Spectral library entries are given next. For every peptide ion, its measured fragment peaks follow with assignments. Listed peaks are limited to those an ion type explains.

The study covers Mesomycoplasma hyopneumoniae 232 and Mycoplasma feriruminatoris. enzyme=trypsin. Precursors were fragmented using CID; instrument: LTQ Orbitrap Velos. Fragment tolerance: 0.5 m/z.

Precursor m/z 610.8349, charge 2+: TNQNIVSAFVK
216.1 ... 6 [b2];
246.2 ... 3 [y2];
327.2 ... 6 [b3-NH3];
344.2 ... 5 [b3];
393.3 ... 13 [y3];
441.2 ... 10 [b4-NH3];
458.3 ... 9 [b4];
464.3 ... 11 [y4];
465.3 ... 3 [y4 isotope];
503.6 ... 18 [y9^2];
551.4 ... 56 [y5];
552.3 ... 13 [y5 isotope];
554.3 ... 19 [b5-NH3];
555.4 ... 4 [b5-NH3 isotope];
560.5 ... 13 [y10^2];
571.3 ... 24 [b5];
572.3 ... 5 [b5 isotope];
650.4 ... 100 [y6];
651.4 ... 28 [y6 isotope];
653.4 ... 10 [b6-NH3];
670.4 ... 6 [b6];
763.5 ... 31 [y7];
764.5 ... 9 [y7 isotope];
811.4 ... 4 [b8-NH3];
877.5 ... 39 [y8];
878.6 ... 14 [y8 isotope];
988.7 ... 5 [y9-NH3];
989.7 ... 3 [y9-NH3 isotope];
1005.6 ... 26 [y9];
1006.6 ... 14 [y9 isotope];
1074.6 ... 4 [b10]
How sure: 99%

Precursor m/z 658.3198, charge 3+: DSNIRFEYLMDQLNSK
348.2 ... 17 [y3];
418.3 ... 23 [y7^2];
461.3 ... 21 [y4];
474.8 ... 10 [y8^2];
513.3 ... 38 [b8^2];
570.0 ... 100 [b9^2];
586.5 ... 10 [b5];
589.2 ... 38 [y5];
590.2 ... 7 [y5 isotope];
693.2 ... 12 [b11^2];
704.5 ... 98 [y6];
757.1 ... 21 [b12^2];
772.4 ... 21 [y12^2];
813.6 ... 46 [b13^2];
818.4 ... 15 [y7-NH3];
828.8 ... 10 [y13^2];
835.4 ... 100 [y7];
836.6 ... 30 [y7 isotope];
862.4 ... 19 [b7];
863.4 ... 9 [b7 isotope];
870.6 ... 23 [b14^2];
886.2 ... 16 [y14^2];
914.2 ... 13 [b15^2];
948.5 ... 15 [y8];
949.6 ... 9 [y8 isotope];
1025.5 ... 33 [b8];
1026.5 ... 15 [b8 isotope];
1111.6 ... 9 [y9];
1138.7 ... 29 [b9];
1139.6 ... 15 [b9 isotope]
How sure: 99%